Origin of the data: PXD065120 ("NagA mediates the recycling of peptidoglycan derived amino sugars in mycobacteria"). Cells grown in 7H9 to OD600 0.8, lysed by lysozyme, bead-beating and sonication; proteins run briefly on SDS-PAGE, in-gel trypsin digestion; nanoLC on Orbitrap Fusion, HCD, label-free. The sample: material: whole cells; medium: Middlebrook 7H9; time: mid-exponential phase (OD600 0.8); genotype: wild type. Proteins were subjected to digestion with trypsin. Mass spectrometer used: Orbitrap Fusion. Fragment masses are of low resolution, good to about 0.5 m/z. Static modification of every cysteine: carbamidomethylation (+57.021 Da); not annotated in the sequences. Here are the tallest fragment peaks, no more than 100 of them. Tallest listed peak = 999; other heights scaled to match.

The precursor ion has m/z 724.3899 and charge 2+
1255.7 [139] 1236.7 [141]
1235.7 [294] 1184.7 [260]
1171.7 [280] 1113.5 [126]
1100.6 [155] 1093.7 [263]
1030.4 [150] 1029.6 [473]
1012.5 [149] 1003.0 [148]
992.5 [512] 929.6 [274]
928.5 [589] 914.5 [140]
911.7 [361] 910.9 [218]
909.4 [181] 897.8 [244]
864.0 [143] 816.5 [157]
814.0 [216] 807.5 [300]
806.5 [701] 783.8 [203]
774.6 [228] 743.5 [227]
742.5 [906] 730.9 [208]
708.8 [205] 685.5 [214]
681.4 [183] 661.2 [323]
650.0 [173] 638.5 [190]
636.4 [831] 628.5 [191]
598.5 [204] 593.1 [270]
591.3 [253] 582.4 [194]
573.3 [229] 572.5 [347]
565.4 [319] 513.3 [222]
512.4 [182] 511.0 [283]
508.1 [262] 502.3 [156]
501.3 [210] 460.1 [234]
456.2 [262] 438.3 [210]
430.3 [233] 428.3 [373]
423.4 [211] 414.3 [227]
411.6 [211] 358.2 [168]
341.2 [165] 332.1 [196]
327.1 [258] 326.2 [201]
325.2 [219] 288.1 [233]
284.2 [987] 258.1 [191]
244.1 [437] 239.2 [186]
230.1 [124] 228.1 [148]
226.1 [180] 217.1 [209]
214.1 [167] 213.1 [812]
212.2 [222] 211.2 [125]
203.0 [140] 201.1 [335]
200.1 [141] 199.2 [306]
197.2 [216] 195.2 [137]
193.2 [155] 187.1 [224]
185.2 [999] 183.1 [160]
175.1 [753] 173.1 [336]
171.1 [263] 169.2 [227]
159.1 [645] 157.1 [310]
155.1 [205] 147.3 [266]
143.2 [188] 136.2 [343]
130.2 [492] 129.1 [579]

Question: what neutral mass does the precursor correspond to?
In daltons, 1446.765, from (m/z − 1.00728) × 2.

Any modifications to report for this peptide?
Reportable modification: yes; oxidation on M12.

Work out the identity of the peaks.
175.1	y1 +R
423.4	y3 +M(+15.99)T
565.4	y5 +AA
636.4	y6 +A
806.5	y8 +GI
992.5	y9 +W
1093.7	y10 +T
1235.7	y12 +AA
213.1	b2 +IV
284.2	b3 +A
456.2	b5 +AT
157.1	y1-H2O
258.1	y2-H2O
195.2	b2-H2O
438.3	b5-H2O
681.4	b7-H2O
1255.7	b13-H2O
185.2	a2
428.3	a5
159.1	imm. W
807.5	y8+i
1236.7	y12+i

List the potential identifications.
IVAATWGIAAAM(+15.99)TR
ID confidence: confident, 99%